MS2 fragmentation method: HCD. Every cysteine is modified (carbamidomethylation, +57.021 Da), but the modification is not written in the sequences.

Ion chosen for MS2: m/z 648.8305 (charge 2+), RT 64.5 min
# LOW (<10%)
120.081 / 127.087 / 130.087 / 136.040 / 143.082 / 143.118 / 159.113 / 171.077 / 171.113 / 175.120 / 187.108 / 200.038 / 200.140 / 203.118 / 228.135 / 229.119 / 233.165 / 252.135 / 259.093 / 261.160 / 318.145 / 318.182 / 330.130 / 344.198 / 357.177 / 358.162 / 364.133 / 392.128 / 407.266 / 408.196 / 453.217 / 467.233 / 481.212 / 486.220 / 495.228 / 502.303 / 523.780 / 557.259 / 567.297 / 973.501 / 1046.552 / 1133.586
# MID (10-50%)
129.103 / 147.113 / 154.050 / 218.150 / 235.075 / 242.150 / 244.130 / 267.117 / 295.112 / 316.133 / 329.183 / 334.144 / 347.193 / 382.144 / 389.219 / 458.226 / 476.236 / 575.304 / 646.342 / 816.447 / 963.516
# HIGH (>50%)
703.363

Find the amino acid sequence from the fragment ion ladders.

With m/z 648.8305 and charge 2+, the precursor has a neutral mass of 1295.646 Da.

y series read C-terminus first; origin at water plus a proton (19.018):
y1 147.113: +128.095 = K
y2 218.150: +71.037 = A
y3 347.193: +129.043 = E
y4 476.236: +129.043 = E
y5 575.304: +99.068 = V
y6 646.342: +71.038 = A
y7 703.363: +57.021 = G
y8 816.447: +113.084 = L/I
y9 963.516: +147.069 = F
From the final y ion to the full peptide (MH+): 333.14 = a gap that may be F + W (this step gives no order)

b series, N-terminal residue first, counted from a proton (1.007):
b2 187.108: +186.101 = a gap that may be S + V (this step gives no order)
b3 334.144: +147.036 = M(+15.99)
b4 481.212: +147.068 = F

Reading, N- to C-terminus: (186.101 Da)M[+15.9949]FLGAVEEAK (unresolved stretches are given as masses). L = Leu or Ile.

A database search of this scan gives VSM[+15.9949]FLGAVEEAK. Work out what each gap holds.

VS accounts for the 186.101 gap (calc. 186.100).
Calculated mass 1295.643 Da; observed 1295.646 Da.

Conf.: secure, 99%
Interpreted peaks:
120.081  Imm-F
129.103  y1-H2O
130.087  y1-NH3
143.118  int. LG-CO
147.113  y1
159.113  a2
171.113  int. LG
187.108  b2
200.140  y2-H2O
218.150  y2
228.135  int. GAV
229.119  int. VE
233.165  int. FL-CO
235.075  int. SM[+15.9949]
242.150  int. LGA
259.093  int. EE
261.160  int. FL
267.117  int. M[+15.9949]F-CO
295.112  int. M[+15.9949]F
316.133  b3-H2O
318.182  int. FLG
329.183  y3-H2O
330.130  int. EEA
334.144  b3
347.193  y3
357.177  int. GAVE
358.162  int. VEE
364.133  int. SM[+15.9949]F-H2O
382.144  int. SM[+15.9949]F
389.219  int. FLGA
408.196  int. M[+15.9949]FL
453.217  a4
458.226  y4-H2O
476.236  y4
481.212  b4
495.228  int. SM[+15.9949]FL
575.304  y5
646.342  y6
703.363  y7
816.447  y8
963.516  y9
1046.552  y10-CH4SO
1133.586  y11-CH4SO